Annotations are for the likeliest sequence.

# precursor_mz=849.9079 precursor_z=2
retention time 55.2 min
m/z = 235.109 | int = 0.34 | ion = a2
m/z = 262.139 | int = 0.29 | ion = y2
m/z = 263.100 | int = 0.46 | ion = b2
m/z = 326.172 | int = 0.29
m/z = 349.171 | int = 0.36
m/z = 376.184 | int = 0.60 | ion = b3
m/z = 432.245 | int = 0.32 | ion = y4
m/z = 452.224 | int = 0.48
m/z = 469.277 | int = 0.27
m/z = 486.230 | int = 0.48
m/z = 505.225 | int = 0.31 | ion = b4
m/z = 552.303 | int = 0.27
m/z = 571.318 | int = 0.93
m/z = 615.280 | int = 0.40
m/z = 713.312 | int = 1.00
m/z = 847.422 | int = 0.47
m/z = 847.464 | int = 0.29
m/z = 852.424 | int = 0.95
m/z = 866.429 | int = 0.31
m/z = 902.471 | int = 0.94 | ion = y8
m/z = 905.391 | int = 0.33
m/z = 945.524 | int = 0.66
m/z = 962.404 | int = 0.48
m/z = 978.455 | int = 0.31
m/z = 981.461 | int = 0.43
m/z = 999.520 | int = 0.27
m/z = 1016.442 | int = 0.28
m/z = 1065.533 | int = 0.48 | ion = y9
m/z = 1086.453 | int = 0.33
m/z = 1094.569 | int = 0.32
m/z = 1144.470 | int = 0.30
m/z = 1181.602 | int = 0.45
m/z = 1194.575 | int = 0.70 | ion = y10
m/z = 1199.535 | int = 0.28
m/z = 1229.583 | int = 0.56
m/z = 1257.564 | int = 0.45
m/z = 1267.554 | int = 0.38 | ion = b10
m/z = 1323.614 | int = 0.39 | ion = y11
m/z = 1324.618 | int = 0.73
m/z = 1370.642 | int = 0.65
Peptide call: DFLEEYGYHLAVDK, probability 0.99
PTMs: none
Chemical formula: C79H111N17O25
Precursor error: +4.4 ppm
Matched intensity: 28%
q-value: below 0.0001
Measured neutral mass: 1697.801 Da

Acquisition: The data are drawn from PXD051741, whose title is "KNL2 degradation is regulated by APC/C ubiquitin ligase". The origin of the sample is Arabidopsis thaliana. Recorded for this sample: extract: IgG bead affinity purification, in-gel tryptic digest. Proteins were subjected to digestion with trypsin. The peptides were measured on maXis.